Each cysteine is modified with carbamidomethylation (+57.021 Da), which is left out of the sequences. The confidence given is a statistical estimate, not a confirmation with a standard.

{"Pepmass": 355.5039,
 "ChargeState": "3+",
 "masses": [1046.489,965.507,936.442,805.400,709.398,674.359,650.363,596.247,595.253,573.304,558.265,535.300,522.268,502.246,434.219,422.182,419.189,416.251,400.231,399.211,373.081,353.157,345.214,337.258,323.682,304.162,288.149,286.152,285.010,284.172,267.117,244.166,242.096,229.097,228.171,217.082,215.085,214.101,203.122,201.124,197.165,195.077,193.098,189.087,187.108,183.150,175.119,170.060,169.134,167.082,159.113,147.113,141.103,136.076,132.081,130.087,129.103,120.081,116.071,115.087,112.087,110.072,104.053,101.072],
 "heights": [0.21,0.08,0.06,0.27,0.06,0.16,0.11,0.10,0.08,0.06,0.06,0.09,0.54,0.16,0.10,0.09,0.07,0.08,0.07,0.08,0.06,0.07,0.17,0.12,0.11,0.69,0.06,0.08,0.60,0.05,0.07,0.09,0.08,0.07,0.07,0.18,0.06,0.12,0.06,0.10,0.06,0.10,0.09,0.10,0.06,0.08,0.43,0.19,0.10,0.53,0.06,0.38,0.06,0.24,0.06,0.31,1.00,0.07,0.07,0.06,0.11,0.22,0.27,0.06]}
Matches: {"QMMVRDER": "99%"}
Modifications: none; Elemental formula: C41H73N15O14S2; Theoretical neutral mass: 1063.4903 Da; Mass error: -0.4 ppm; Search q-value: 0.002; Protein match: Calumenin (Calu, O35887); Protein positions: 151-158; Neutral mass: 1063.490 Da
Marked peaks: [(304.162, "y2"), (175.119, "y1"), (104.053, "imm M"), (805.400, "y6"), (502.246, "int MVRD"), (674.359, "y5"), (112.087, "imm R-NH3"), (286.152, "y2-H2O"), (242.096, "b2-H2O"), (419.189, "y3"), (558.265, "y4-NH3"), (288.149, "y4 2+"), (936.442, "y7"), (101.072, "a1")]

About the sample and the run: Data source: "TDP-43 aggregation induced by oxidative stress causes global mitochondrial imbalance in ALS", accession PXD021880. This one is from Mus musculus. Enzyme used for proteolysis: trypsin. Measured on Q Exactive HF. Fragment m/z values are singly charged equivalents where a charge could be assigned, and as recorded otherwise.